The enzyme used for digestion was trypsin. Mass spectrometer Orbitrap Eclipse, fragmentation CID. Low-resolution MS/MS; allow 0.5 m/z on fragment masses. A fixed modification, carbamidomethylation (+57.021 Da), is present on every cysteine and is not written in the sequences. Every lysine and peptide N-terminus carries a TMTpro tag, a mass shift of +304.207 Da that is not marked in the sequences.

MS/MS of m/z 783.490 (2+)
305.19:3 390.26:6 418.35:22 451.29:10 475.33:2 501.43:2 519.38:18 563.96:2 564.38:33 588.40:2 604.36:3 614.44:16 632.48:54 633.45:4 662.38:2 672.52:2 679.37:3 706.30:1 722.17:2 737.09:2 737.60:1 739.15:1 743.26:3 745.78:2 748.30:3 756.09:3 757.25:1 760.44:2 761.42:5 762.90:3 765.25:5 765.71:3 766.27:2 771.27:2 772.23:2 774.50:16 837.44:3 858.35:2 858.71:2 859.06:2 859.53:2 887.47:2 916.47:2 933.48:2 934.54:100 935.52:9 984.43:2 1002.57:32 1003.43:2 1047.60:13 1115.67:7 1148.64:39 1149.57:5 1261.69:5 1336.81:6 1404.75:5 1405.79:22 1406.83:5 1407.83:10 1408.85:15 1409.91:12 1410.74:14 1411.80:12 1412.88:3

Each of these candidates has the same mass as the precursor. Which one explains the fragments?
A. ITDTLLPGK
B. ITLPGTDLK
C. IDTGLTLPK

It is B, ITLPGTDLK.

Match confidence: 99%
Peak assignments: 451.29 is y1 +K; 564.38 is y2 +L; 679.37 is y3 +D; 837.44 is y5 +GT; 934.54 is y6 +P; 1047.60 is y7 +L; 1148.64 is y8 +T; 418.35 is b1 +I; 519.38 is b2 +T; 632.48 is b3 +L; 887.47 is b6 +PGT; 1002.57 is b7 +D; 1115.67 is b8 +L; 501.43 is b2-H2O; 614.44 is b3-H2O; 390.26 is a1; 604.36 is a3; 774.50 is p-H2O(2+); 633.45 is b3 iso1; 935.52 is y6 iso1; 1003.43 is b7 iso1; 1149.57 is y8 iso1